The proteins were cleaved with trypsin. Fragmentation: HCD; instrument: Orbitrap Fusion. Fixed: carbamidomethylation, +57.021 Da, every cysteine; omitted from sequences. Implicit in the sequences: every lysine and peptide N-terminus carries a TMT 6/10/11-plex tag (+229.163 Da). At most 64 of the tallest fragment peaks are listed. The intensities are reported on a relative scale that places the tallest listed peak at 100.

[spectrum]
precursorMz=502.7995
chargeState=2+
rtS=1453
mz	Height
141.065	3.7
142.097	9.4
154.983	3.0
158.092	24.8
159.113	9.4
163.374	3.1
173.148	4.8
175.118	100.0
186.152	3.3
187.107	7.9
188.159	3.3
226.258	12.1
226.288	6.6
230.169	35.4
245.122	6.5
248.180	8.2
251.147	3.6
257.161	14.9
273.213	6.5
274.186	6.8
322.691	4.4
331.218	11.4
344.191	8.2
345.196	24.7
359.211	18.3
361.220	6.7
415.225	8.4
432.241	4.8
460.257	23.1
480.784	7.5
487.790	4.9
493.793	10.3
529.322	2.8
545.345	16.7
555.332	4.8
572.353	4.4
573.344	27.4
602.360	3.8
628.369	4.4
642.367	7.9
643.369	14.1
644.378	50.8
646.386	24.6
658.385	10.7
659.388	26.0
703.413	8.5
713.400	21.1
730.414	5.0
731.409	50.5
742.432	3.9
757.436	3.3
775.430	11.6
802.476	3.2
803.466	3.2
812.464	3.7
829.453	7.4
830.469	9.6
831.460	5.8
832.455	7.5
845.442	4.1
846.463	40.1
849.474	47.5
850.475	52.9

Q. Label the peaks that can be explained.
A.
mz,ion
175.118,y1
644.378,b4
731.409,b5
230.169,whole tag
573.344,b3
158.092,y1-NH3
646.386,y6
460.257,b2
713.400,b5-H2O
359.211,b1
545.345,y5
257.161,y2-NH3
331.218,a1
493.793,parent-H2O++
830.469,b6
159.113,int SV-CO
703.413,a5
415.225,y4-NH3
344.191,y3-NH3
187.107,int SV
274.186,y2
361.220,y3
555.332,b3-H2O
628.369,y6-H2O
812.464,b6-H2O

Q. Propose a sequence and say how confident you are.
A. ETIASVR
Assignment confidence: 99%

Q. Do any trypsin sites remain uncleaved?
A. Missed sites: 0.

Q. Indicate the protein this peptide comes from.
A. DNA-directed RNA polymerase II subunit RPB4 (POLR2D, O15514), residues 78 to 84.